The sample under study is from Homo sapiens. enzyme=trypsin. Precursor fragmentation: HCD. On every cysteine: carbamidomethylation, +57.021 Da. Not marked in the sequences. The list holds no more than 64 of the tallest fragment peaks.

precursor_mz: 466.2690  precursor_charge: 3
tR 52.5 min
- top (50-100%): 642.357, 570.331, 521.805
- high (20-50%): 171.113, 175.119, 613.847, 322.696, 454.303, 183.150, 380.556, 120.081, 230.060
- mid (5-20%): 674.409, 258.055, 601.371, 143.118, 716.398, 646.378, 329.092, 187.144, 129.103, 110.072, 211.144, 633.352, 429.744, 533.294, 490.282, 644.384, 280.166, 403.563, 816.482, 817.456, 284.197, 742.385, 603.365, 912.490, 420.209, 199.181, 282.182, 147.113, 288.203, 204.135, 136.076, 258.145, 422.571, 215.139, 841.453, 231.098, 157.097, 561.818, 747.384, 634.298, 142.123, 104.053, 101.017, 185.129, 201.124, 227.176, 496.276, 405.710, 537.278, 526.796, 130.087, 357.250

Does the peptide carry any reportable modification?
Negative.

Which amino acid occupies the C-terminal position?
R (arginine).

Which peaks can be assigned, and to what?
m/z 175.119: y1+ +R
m/z 644.384: y5+
m/z 322.696: y5++
m/z 429.744: y7++ +VD
m/z 521.805: y9++ +LA
m/z 570.331: y10++ +P
m/z 380.556: y10+++
m/z 613.847: y11++ +S
m/z 642.357: y12++ +G
m/z 171.113: b2+ +LG
m/z 258.145: b3+ +S
m/z 742.385: y6-NH3+
m/z 841.453: y7-NH3+
m/z 912.490: y8-NH3+
m/z 561.818: y10-NH3++
m/z 633.352: y12-H2O++
m/z 143.118: a2+
m/z 183.150: internal-PL-CO
m/z 185.129: internal-LA
m/z 211.144: internal-PL
m/z 282.182: internal-PLA
m/z 284.197: internal-LAV
m/z 496.276: internal-PLAVD

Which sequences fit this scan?
LGSPLAVDEALRR
Estimated confidence: 0.99